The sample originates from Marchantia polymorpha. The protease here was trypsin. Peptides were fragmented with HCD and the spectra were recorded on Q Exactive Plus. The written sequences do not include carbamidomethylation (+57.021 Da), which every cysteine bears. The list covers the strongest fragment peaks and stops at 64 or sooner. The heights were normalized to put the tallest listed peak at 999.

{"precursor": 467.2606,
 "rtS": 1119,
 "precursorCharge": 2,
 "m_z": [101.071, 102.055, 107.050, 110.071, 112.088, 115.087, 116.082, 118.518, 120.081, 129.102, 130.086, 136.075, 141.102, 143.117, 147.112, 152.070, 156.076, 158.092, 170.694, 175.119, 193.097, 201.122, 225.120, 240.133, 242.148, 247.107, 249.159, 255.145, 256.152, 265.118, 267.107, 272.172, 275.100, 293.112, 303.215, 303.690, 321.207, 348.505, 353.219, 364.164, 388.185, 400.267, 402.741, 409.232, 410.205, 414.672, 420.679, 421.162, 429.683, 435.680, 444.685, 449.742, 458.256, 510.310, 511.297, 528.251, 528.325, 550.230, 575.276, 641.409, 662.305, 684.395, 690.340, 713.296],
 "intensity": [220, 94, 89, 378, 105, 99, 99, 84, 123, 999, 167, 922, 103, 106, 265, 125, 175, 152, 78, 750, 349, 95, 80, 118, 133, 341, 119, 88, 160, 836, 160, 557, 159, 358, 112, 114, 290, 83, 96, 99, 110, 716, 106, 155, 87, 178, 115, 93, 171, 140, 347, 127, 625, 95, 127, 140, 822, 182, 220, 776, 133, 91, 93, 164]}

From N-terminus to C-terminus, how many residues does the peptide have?
The peptide has 7 residues.

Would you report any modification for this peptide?
Nope.

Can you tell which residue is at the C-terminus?
Arginine, i.e. R.

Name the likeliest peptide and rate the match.
EYLQKPR
Probability: 99%

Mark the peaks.
101.071 Imm-Q
102.055 a1
112.088 Imm-R-NH3
136.075 Imm-Y
158.092 y1-NH3
175.119 y1
242.148 internal-LQ
255.145 y2-NH3
256.152 y4-NH3++
265.118 a2
272.172 y2
275.100 b2-H2O
293.112 b2
321.207 y5++
388.185 b3-H2O
400.267 y3
402.741 y6++
458.256 prec-H2O++
511.297 y4-NH3
528.325 y4
641.409 y5